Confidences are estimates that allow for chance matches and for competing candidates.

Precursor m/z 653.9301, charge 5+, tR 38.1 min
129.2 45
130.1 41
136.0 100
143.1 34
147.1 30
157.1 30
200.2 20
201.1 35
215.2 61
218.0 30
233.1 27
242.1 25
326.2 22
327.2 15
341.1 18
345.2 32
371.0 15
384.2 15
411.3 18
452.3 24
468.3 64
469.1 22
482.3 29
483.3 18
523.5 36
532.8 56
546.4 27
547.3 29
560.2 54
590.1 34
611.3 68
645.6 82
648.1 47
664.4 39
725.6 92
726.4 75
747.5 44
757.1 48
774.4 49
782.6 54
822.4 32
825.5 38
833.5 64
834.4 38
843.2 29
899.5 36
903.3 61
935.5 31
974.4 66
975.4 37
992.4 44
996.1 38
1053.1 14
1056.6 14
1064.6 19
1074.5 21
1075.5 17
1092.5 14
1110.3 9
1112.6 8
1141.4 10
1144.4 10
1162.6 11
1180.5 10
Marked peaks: 147.1 y1 +K | 345.2 y3 +PT | 482.3 y4 +H | 725.6 y6 +SR | 935.5 y8 +PI | 468.3 y8²⁺ | 1064.6 y9 +E | 532.8 y9²⁺ | 747.5 y14²⁺ | 833.5 y16²⁺ +TA | 645.6 y18³⁺ +HM | 996.1 y19²⁺ +G | 664.4 y19³⁺ | 825.5 y24³⁺ | 992.4 b8 | 546.4 b9²⁺ +V | 129.2 y1-H2O | 326.2 b3-H2O | 1074.5 b9-NH3 | 1092.5 b21-H2O²⁺ | 215.2 a2 | 782.6 y23³⁺ or y15²⁺ | 1162.6 b10 or y10-NH3 | 136.0 Imm-Y | 1075.5 b9-NH3+i
Call: EITREYEAVAIGHMTAGGTVDEPISRHPTK 0.99
Elemental formula: C140H225N41O47S
Calculated mass: 3264.6197 Da
Error: -1.7 ppm
Matched intensity: 47%
Bonds covered: 13 of 29
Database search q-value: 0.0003
Measured neutral mass: 3264.614 Da
Order not shown by the fragments: E1-Y6, E7-A8, A10-I11, H13-M14, T15-A16, G17-D21, P23-I24, S25-R26, P28-T29

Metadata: Proteins were digested with trypsin. Fragmentation: HCD; instrument: Orbitrap Fusion. Fragment masses are of low resolution, good to about 0.5 m/z.